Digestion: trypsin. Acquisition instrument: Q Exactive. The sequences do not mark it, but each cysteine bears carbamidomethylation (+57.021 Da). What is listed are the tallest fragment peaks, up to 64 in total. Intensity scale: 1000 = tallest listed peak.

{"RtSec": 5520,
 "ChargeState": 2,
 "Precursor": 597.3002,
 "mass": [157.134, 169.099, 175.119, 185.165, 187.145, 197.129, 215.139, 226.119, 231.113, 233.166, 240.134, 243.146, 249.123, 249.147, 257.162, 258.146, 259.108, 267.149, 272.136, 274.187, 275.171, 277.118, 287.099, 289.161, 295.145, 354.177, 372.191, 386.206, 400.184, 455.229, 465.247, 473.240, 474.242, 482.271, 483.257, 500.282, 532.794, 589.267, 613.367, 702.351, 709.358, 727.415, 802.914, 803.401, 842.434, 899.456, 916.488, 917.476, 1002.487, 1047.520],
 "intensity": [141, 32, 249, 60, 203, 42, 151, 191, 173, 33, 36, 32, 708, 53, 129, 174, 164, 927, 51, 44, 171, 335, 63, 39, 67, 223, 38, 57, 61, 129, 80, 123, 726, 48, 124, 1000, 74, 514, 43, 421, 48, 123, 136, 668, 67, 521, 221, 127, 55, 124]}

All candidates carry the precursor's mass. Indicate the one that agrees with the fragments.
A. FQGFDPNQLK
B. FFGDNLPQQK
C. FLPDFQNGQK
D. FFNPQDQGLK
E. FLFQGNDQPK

Chosen: B (FFGDNLPQQK).

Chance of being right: 99%
Annotation:
- y2-H2O, 257.162
- y2-NH3, 258.146
- a2, 267.149
- y2, 275.171
- internal GDN, 287.099
- b2, 295.145
- internal PQQ, 354.177
- y3-NH3, 386.206
- internal GDNL, 400.184
- y4-H2O, 482.271
- y4-NH3, 483.257
- y4, 500.282
- y5, 613.367
- y6, 727.415
- y7, 842.434
- y8, 899.456